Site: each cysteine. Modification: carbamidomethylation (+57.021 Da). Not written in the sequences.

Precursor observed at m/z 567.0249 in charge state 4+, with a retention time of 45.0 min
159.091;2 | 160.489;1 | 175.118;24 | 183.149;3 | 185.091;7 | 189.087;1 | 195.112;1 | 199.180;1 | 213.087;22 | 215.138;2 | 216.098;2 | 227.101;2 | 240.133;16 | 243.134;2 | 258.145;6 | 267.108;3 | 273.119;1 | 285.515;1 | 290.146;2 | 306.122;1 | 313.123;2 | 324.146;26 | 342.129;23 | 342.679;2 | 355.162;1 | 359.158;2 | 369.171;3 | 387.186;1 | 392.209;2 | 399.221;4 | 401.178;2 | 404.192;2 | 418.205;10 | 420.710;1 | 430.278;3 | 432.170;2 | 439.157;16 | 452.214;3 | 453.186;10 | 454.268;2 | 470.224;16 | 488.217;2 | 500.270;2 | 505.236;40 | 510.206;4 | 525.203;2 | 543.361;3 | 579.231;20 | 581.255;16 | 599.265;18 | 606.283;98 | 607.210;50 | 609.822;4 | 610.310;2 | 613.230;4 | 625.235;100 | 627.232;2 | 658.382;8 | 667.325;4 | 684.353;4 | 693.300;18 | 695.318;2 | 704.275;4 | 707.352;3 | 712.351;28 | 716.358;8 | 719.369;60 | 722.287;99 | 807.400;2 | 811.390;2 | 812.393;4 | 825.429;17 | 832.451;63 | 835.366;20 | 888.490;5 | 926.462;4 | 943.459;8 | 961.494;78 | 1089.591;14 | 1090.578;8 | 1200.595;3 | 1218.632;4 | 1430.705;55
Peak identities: y1 = 175.118, y2 = 290.146, y3 = 418.205, y4 = 505.236, y5 = 606.283, y6 = 719.369, y7 = 832.451, y8 = 961.494, y9 = 1089.591, y10 = 1218.632, y10^2 = 609.822, y11^2 = 667.325, y12 = 1430.705, b2 = 324.146, b3 = 453.186, b3^2 = 227.101, b4 = 510.206, b5 = 625.235, b5^2 = 313.123, b6 = 722.287, b7 = 835.366, y2-NH3 = 273.119, y3-NH3 = 401.178, y4-NH3 = 488.217, y12-NH3^2 = 707.352, b6-H2O = 704.275, internal-DP-CO = 185.091, internal-TS = 189.087, internal-DP = 213.087, internal-IT = 215.138, internal-SQ = 216.098, internal-EK-H2O = 240.133, internal-EL = 243.134, internal-EK = 258.145, internal-HE = 267.108, internal-PDE = 342.129, internal-EKE = 387.186, internal-TSQD = 432.170, internal-HEGD = 439.157, internal-PDEK = 470.224, internal-EKEL = 500.270, internal-PDEKE = 599.265, internal-PDEKEL = 712.351, imm W = 159.091
Candidate: WHEGDPLPDEKELITSQDR
ID confidence: very high, 98%
Modifications: none
Share of listed intensity explained: 80%
Protein match: Glycogen [starch] synthase (SMACR_06646, A0A8S8ZZL8)
Location: 397-415
Measured neutral mass: 2264.070 Da
Stretches of unproven order: W1-H2
Likely also present: SKAPSNPEMVDLIAAR (3+), giving y4 = 430.278, y5 = 543.361, b8 = 811.390, y8 = 888.490

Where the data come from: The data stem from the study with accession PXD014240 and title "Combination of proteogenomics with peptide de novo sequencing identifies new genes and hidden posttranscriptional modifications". The sample derives from Sordaria macrospora. Experimental condition: strain: R19027 (wild type); genotype: wild type; genome: PRJNA391581; material: mycelium; time: 7 days; medium: BMM liquid medium; method: trypsin digestion, pH 8. The proteins had been digested by trypsin.